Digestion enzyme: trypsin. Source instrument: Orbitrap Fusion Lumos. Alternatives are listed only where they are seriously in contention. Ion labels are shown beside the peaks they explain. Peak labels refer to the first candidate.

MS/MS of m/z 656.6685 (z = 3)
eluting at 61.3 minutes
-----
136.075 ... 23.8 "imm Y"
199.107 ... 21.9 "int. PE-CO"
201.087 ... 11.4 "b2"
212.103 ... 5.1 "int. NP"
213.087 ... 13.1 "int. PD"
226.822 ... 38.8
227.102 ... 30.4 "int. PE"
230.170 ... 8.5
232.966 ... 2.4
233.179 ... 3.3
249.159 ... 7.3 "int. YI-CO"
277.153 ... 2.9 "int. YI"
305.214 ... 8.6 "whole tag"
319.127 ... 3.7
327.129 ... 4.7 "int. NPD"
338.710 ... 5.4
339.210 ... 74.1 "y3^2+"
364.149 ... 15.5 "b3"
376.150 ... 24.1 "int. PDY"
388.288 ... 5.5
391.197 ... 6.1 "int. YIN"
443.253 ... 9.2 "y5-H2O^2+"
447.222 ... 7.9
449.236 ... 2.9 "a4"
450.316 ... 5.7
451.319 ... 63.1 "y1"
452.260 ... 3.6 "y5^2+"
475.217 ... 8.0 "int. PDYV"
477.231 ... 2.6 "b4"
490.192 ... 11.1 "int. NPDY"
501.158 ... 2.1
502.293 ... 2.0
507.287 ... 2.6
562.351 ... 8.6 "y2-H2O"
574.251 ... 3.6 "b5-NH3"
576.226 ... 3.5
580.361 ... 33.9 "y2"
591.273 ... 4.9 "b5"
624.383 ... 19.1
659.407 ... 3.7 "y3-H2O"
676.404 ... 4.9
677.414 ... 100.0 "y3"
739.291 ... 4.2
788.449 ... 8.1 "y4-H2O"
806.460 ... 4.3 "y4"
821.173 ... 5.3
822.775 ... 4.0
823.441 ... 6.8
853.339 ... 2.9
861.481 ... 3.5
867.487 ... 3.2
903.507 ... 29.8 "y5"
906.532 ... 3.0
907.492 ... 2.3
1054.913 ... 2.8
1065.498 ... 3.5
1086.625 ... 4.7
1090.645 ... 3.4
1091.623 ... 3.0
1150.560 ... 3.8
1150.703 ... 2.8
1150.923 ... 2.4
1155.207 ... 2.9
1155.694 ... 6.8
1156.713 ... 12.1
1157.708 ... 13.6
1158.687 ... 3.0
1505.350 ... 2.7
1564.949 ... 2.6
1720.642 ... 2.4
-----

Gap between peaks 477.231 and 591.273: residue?
The two peaks differ by 114.042; this matches asparagine (N), residue mass 114.043.

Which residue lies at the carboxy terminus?
K (lysine).

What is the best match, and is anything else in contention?
AEYINPDYVPEPEK[TMTpro]
Assignment confidence: secure, 99%

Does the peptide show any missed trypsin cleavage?
Missed sites: 0.

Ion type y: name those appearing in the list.
y1, y2, y3, y4 and y5.